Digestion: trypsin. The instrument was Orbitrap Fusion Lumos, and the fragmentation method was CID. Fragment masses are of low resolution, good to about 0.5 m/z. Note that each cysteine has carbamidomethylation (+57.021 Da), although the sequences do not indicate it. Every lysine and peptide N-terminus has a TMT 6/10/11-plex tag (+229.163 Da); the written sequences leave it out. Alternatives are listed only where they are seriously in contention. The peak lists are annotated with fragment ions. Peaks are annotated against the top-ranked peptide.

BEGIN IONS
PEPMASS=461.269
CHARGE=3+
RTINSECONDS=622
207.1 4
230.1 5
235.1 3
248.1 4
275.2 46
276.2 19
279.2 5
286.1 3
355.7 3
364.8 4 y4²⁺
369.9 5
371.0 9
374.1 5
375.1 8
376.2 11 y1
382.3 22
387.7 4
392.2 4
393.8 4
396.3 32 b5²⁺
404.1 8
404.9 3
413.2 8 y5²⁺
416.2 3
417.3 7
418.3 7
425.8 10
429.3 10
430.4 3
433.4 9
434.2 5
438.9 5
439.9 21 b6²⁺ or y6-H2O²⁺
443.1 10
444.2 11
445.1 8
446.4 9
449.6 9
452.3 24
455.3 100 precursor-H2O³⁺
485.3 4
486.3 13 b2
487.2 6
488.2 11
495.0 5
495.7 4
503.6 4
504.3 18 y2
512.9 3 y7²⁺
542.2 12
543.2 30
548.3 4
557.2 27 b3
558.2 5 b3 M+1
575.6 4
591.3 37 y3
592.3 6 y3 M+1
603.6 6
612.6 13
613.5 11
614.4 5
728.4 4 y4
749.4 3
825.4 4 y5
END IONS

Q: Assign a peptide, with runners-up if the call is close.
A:
- QQAPHSQK, 0.99

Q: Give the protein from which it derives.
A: UPF0524 protein C3orf70 homolog (Q6GQU0), residues 147 to 154 (shared; other genes: 1).

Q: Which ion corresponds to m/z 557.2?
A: m/z 557.2 is due to b3, that is, the first 3 residues (QQA), charge 1+.